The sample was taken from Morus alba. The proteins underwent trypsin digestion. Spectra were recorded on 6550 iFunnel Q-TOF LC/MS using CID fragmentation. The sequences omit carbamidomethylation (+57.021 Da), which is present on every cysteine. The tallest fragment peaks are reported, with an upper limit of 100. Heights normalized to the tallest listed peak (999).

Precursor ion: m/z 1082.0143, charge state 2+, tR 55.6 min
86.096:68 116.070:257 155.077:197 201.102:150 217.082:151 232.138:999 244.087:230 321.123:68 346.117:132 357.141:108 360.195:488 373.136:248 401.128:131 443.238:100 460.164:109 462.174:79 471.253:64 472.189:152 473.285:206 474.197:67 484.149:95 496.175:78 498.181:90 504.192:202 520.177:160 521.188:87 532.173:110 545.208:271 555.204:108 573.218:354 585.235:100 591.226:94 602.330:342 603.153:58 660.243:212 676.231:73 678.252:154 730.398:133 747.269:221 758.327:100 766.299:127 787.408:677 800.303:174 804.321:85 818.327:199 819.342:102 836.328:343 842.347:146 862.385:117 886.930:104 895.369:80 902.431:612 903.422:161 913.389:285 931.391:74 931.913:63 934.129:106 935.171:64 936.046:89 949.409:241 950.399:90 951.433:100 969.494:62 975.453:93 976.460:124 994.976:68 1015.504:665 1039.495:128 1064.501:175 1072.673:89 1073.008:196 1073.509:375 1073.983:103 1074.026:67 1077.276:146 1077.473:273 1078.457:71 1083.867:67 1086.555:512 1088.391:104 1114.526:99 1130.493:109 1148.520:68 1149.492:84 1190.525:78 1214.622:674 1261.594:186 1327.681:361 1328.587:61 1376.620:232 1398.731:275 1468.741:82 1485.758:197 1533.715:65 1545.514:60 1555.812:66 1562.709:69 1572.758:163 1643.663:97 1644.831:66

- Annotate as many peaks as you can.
  232.138	y2+
360.195	y3+
473.285	y4+
602.330	y5+
730.398	y6+
787.408	y7+
902.431	y8+
1015.504	y9+
1086.555	y10+
1214.622	y11+
1327.681	y12+
1398.731	y13+
1485.758	y14+
886.930	y17++
994.976	y19++
591.226	b6+
678.252	b7+
836.328	b9+
949.409	b10+
1077.473	b11+
1148.520	b12+
1261.594	b13+
1376.620	b14+
1468.741	y14-NH3+
373.136	b4-H2O+
573.218	b6-H2O+
660.243	b7-H2O+
747.269	b8-H2O+
818.327	b9-H2O+
931.391	b10-H2O+
1130.493	b12-H2O+
1073.008	precursor-H2O++
1073.509	precursor-NH3++
217.082	int. SE
86.096	L/I immonium

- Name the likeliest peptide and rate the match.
  SSSEEASSAIQALDGQELQGR - very high

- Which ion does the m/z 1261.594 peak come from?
  That's b13+ at m/z 1261.594, in other words the first 13 residues (SSSEEASSAIQAL), charge 1+.

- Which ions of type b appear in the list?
  b6, b7, b9, b10, b11, b12, b13 and b14.

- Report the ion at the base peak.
  The ion y2+ gives the peak at m/z 232.138; it corresponds to the last 2 residues (GR), charge 1+.

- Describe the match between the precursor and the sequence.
  Calculated m/z 1082.0116 implies an error of +2.5 ppm.